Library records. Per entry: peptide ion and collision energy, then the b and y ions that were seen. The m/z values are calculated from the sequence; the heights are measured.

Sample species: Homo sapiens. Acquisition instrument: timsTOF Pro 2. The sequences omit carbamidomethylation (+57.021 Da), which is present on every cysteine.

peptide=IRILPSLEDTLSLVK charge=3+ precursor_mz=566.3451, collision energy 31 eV
mz 246.181, intensity 45, ion y2+
mz 359.265, intensity 90, ion y3+
mz 383.277, intensity 52, ion b3+
mz 446.297, intensity 47, ion y4+
mz 496.361, intensity 44, ion b4+
mz 559.381, intensity 46, ion y5+
mz 660.429, intensity 36, ion y6+
mz 680.445, intensity 100, ion b6+
mz 775.456, intensity 61, ion y7+
mz 793.529, intensity 45, ion b7+
mz 904.499, intensity 72, ion y8+
mz 922.572, intensity 19, ion b8+

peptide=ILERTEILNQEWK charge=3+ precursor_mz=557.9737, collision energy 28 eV
mz 227.175, intensity 51, ion b2+
mz 333.192, intensity 46, ion y2+
mz 352.672, intensity 82, ion y5++
mz 371.708, intensity 54, ion b6++
mz 409.214, intensity 61, ion y6++
mz 428.250, intensity 52, ion b7++
mz 462.235, intensity 42, ion y3+
mz 590.293, intensity 24, ion y4+
mz 658.852, intensity 51, ion y10++
mz 704.336, intensity 66, ion y5+
mz 723.373, intensity 65, ion y11++
mz 742.409, intensity 34, ion b6+
mz 779.915, intensity 100, ion y12++
mz 817.420, intensity 41, ion y6+
mz 855.493, intensity 53, ion b7+
mz 930.504, intensity 28, ion y7+
mz 968.578, intensity 51, ion b8+
mz 1082.620, intensity 41, ion b9+
mz 1160.595, intensity 5, ion y9+

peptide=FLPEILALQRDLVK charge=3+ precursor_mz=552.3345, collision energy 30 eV
mz 436.272, intensity 47, ion y7++
mz 528.332, intensity 67, ion y9++
mz 584.874, intensity 87, ion y10++
mz 649.396, intensity 86, ion y11++
mz 697.922, intensity 95, ion y12++
mz 705.411, intensity 97, ion b12++
mz 758.452, intensity 100, ion y6+
mz 871.536, intensity 60, ion y7+
mz 942.573, intensity 73, ion y8+
mz 1055.657, intensity 40, ion y9+
mz 1168.741, intensity 97, ion y10+

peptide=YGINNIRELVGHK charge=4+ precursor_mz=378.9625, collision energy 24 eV
mz 277.176, intensity 45, ion y5++
mz 284.172, intensity 88, ion y2+
mz 341.193, intensity 69, ion y3+
mz 440.262, intensity 43, ion y4+
mz 476.290, intensity 91, ion y8++
mz 533.312, intensity 65, ion y9++
mz 562.262, intensity 48, ion b5+
mz 586.825, intensity 58, ion b10++
mz 590.333, intensity 100, ion y10++
mz 682.388, intensity 37, ion y6+
mz 838.489, intensity 5, ion y7+
mz 1073.574, intensity 54, ion b9+

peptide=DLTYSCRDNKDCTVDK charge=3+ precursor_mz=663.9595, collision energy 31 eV
mz 229.118, intensity 100, ion b2+
mz 330.166, intensity 97, ion b3+
mz 462.256, intensity 61, ion y4+
mz 490.229, intensity 69, ion y8++
mz 547.743, intensity 93, ion y9++
mz 622.286, intensity 63, ion y5+
mz 737.313, intensity 62, ion y6+
mz 749.325, intensity 96, ion y12++
mz 830.856, intensity 35, ion y13++
mz 864.869, intensity 40, ion b14++
mz 865.408, intensity 87, ion y7+
mz 881.380, intensity 94, ion y14++
mz 896.393, intensity 75, ion b7+
mz 922.383, intensity 66, ion b15++
mz 1011.420, intensity 63, ion b8+

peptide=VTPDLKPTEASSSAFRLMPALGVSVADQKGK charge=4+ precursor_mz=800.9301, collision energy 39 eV
mz 416.730, intensity 48, ion y8++
mz 460.288, intensity 100, ion y4+
mz 466.264, intensity 52, ion y9++
mz 551.317, intensity 44, ion y11++
mz 570.301, intensity 42, ion b11++
mz 575.315, intensity 23, ion y5+
mz 635.362, intensity 22, ion y13++
mz 646.352, intensity 49, ion y6+
mz 654.382, intensity 16, ion b6+
mz 745.420, intensity 53, ion y7+
mz 832.452, intensity 26, ion y8+
mz 852.483, intensity 40, ion b8+
mz 900.978, intensity 36, ion b17++
mz 909.009, intensity 42, ion y17++
mz 931.521, intensity 22, ion y9+
mz 966.498, intensity 38, ion b18++
mz 988.542, intensity 39, ion y10+
mz 1050.543, intensity 46, ion b20++
mz 1075.075, intensity 4, ion y21++
mz 1107.085, intensity 39, ion b21++
mz 1135.596, intensity 51, ion b22++
mz 1185.130, intensity 44, ion b23++
mz 1226.626, intensity 22, ion b12+
mz 1228.646, intensity 40, ion b24++
mz 1269.716, intensity 27, ion y13+
mz 1274.165, intensity 32, ion y25++
mz 1278.181, intensity 17, ion b25++

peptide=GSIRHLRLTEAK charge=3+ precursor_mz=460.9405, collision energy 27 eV
mz 410.749, intensity 49, ion b7++
mz 414.246, intensity 26, ion b4+
mz 448.240, intensity 40, ion y4+
mz 467.291, intensity 52, ion b8++
mz 484.288, intensity 44, ion y8++
mz 517.815, intensity 46, ion b9++
mz 551.305, intensity 25, ion b5+
mz 561.324, intensity 26, ion y5+
mz 582.336, intensity 100, ion b10++
mz 617.854, intensity 53, ion b11++
mz 664.389, intensity 20, ion b6+
mz 717.425, intensity 3, ion y6+
mz 830.509, intensity 27, ion y7+
mz 967.568, intensity 6, ion y8+

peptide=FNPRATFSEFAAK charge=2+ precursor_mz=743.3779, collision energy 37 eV
mz 218.150, intensity 65, ion y2+
mz 289.187, intensity 35, ion y3+
mz 436.255, intensity 100, ion y4+
mz 565.298, intensity 19, ion y5+
mz 652.330, intensity 67, ion y6+
mz 687.357, intensity 33, ion b6+
mz 834.426, intensity 32, ion b7+
mz 900.446, intensity 47, ion y8+
mz 921.458, intensity 56, ion b8+
mz 1050.500, intensity 91, ion b9+
mz 1127.584, intensity 6, ion y10+
mz 1197.569, intensity 30, ion b10+
mz 1224.637, intensity 37, ion y11+
mz 1268.606, intensity 67, ion b11+
mz 1339.643, intensity 53, ion b12+

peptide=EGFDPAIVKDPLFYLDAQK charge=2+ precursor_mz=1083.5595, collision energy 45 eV
mz 546.219, intensity 77, ion b5+
mz 574.320, intensity 100, ion y5+
mz 730.341, intensity 88, ion b7+
mz 737.383, intensity 72, ion y6+
mz 829.409, intensity 58, ion b8+
mz 957.504, intensity 88, ion b9+
mz 1094.588, intensity 56, ion y9+
mz 1209.615, intensity 18, ion y10+
mz 1436.778, intensity 63, ion y12+